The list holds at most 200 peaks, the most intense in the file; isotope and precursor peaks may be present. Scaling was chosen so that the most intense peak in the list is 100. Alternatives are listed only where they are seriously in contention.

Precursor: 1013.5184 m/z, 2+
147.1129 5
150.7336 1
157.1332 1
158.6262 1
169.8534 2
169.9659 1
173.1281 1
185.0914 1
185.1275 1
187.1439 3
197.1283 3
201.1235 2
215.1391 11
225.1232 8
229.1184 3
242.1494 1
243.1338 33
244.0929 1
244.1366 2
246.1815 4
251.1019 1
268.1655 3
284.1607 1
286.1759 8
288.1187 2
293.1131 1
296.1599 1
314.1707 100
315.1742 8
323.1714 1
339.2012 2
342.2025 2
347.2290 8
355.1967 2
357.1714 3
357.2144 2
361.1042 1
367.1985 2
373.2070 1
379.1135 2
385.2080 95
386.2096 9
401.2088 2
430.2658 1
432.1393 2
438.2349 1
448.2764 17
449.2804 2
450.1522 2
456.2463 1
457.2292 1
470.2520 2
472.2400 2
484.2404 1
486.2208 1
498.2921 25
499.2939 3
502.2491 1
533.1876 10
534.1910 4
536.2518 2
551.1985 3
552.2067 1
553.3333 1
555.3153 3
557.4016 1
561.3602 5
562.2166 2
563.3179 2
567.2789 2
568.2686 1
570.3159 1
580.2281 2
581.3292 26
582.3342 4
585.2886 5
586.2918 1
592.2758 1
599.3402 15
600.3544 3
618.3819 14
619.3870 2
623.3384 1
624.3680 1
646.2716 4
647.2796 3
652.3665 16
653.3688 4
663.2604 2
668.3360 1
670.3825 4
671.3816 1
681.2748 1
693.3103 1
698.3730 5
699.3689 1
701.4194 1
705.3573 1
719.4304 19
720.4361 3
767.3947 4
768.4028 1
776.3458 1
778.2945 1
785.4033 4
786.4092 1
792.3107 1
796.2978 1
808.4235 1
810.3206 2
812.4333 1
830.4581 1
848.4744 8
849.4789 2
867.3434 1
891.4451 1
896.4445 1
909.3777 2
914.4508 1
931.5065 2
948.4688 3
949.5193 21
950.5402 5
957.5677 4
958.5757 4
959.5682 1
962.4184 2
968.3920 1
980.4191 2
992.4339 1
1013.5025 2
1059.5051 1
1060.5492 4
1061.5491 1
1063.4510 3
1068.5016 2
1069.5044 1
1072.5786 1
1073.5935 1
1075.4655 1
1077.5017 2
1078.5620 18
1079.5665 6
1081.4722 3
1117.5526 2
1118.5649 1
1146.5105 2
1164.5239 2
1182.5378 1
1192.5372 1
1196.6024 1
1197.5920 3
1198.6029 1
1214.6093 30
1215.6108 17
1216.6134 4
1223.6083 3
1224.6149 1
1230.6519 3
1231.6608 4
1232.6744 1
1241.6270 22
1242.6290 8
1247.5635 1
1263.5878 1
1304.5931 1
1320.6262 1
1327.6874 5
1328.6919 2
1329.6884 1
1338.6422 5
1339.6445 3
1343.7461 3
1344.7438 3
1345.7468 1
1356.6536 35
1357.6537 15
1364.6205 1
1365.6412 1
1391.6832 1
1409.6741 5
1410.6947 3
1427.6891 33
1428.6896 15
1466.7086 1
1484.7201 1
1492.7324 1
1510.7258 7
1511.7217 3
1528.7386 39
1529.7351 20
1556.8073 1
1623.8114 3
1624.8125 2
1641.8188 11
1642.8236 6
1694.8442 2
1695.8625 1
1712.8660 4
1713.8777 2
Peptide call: [+27.9949]-TLAALTADYETETGLTTVK
How sure: moderate
Next best: T[+27.9949]LAALTADYETETGLTTVK (very weak)
From protein: Putative lipoprotein (PBR_0668, D8DZR1)
Precursor neutral mass: 2025.022 Da
Peaks accounted for, taking the likeliest candidate:
| m/z | ion |
|---|---|
| 147.11 | y1 |
| 157.13 | internal LA-CO |
| 173.13 | internal TV-CO |
| 185.13 | internal LA |
| 201.12 | internal TV |
| 215.14 | a2 |
| 225.12 | b2-H2O |
| 243.13 | b2 |
| 244.14 | b2 iso1 |
| 246.18 | y2 |
| 286.18 | a3 |
| 288.12 | internal TAD |
| 293.11 | internal YE |
| 296.16 | b3-H2O |
| 314.17 | b3 |
| 315.17 | b3 iso1 |
| 347.23 | y3 |
| 357.21 | a4 |
| 367.20 | b4-H2O |
| 373.21 | internal TGLT |
| 385.21 | b4 |
| 386.21 | b4 iso1 |
| 430.27 | y4-H2O |
| 448.28 | y4 |
| 449.28 | y4 iso1 |
| 498.29 | b5 |
| 499.29 | b5 iso1 |
| 561.36 | y5 |
| 581.33 | b6-H2O |
| 582.33 | b6-H2O iso1 |
| 599.34 | b6 |
| 618.38 | y6 |
| 619.39 | y6 iso1 |
| 652.37 | b7-H2O |
| 653.37 | b7-H2O iso1 |
| 670.38 | b7 |
| 671.38 | b7 iso1 |
| 701.42 | y7-H2O |
| 719.43 | y7 |
| 720.44 | y7 iso1 |
| 767.39 | b8-H2O |
| 768.40 | b8-H2O iso1 |
| 785.40 | b8 |
| 786.41 | b8 iso1 |
| 830.46 | y8-H2O |
| 848.47 | y8 |
| 849.48 | y8 iso1 |
| 931.51 | y9-H2O |
| 948.47 | b9 |
| 949.52 | y9 |
| 1059.51 | b10-H2O |
| 1060.55 | y10-H2O |
| 1061.55 | y10-H2O iso1 |
| 1077.50 | b10 |
| 1078.56 | y10 |
| 1079.57 | y10 iso1 |
| 1223.61 | y11-H2O |
| 1224.61 | y11-H2O iso1 |
| 1241.63 | y11 |
| 1242.63 | y11 iso1 |
| 1338.64 | y12-H2O |
| 1339.64 | y12-H2O iso1 |
| 1356.65 | y12 |
| 1357.65 | y12 iso1 |
| 1409.67 | y13-H2O |
| 1427.69 | y13 |
| 1428.69 | y13 iso1 |
| 1510.73 | y14-H2O |
| 1511.72 | y14-H2O iso1 |
| 1528.74 | y14 |
| 1529.74 | y14 iso1 |
| 1623.81 | y15-H2O |
| 1624.81 | y15-H2O iso1 |
| 1641.82 | y15 |
| 1642.82 | y15 iso1 |
| 1694.84 | y16-H2O |
| 1712.87 | y16 |
| 1713.88 | y16 iso1 |

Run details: Source organism: Segatella baroniae B14. Protein extraction, SDS-PAGE, in-gel tryptic digest, STAGE tips; nano-LC (C18, 110 min gradient) on Q Exactive HF-X, label-free quantification with MaxQuant. The sample: strain: B14; material: cells; medium: M2-B. The proteins had been digested by trypsin. Method used for fragmentation: HCD.